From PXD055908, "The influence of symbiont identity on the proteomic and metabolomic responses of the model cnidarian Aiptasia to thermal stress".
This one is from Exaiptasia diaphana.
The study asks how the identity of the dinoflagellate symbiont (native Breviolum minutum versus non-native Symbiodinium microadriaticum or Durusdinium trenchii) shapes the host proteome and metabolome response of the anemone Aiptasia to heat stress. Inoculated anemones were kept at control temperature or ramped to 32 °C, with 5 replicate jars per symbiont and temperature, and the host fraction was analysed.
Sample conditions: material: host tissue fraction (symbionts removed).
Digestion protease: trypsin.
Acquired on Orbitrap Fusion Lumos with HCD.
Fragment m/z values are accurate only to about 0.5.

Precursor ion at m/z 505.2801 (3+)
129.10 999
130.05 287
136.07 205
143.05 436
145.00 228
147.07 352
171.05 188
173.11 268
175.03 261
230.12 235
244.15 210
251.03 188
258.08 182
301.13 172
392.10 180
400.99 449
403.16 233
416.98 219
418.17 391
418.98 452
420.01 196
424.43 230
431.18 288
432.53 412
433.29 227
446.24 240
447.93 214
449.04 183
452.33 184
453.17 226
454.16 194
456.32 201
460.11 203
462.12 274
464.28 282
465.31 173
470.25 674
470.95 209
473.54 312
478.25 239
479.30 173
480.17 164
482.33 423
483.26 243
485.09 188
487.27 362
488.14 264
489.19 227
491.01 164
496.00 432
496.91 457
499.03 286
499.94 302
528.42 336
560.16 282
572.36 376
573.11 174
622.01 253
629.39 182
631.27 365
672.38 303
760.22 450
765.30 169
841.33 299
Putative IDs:
- GLTVSSKPAGEPDKK, probability 0.99
Modifications: none | Molecular formula: C65H112N18O23 | Bond coverage: 6 of 14 | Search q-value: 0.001 | From protein: Laminin subunit alpha-1 (A0A913YU16) | Position in protein: 3757-3771 | Taxon: Exaiptasia diaphana | Observed mass: 1512.818 Da
Annotated peaks:
* 129.10 = y1-H2O
* 143.05 = a2
* 572.36 = y11 2+
* 487.27 = y4
* 147.07 = y1
* 672.38 = y13 2+
* 841.33 = y8 or b9
* 622.01 = y12 2+
* 244.15 = a3 or y4 2+
* 485.09 = y9 2+
* 171.05 = b2
* 258.08 = y2-NH3